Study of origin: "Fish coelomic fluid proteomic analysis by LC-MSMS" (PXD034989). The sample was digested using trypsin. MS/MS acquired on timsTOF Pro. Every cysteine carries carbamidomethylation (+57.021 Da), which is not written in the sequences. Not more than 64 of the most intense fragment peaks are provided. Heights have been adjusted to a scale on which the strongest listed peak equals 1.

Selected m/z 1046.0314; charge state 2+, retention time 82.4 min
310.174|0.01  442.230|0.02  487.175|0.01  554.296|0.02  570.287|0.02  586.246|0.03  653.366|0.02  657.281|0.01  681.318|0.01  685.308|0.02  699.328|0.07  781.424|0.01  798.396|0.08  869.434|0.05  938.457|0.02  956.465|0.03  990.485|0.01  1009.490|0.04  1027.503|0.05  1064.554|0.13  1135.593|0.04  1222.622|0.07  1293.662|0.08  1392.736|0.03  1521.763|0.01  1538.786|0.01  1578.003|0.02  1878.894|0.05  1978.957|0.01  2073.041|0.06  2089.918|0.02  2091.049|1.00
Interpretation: IVGGDGAEVASAPWQVMLYK, 99%
PTMs: none
Monoisotopic mass: 2090.0507 Da
Intensity explained: 91%
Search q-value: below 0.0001
From protein: Prothrombin (f2, A0A8C9Y2Z2)
Neutral mass: 2090.048 Da
Order not fixed by the main ion series: I1-V2, G3-D5, G6-A7, P13-W14, M17-L18, Y19-K20
Assignments: 310.174 [y2]; 442.230 [b5]; 554.296 [y4]; 570.287 [b7]; 653.366 [y5]; 681.318 [b8-H2O]; 699.328 [b8]; 781.424 [y6]; 798.396 [b9]; 869.434 [b10]; 938.457 [b11-H2O]; 956.465 [b11]; 1009.490 [b12-H2O]; 1027.503 [b12]; 1064.554 [y8]; 1135.593 [y9]; 1222.622 [y10]; 1293.662 [y11]; 1392.736 [y12]; 1521.763 [y13]; 1878.894 [y18]; 2091.049 [prec]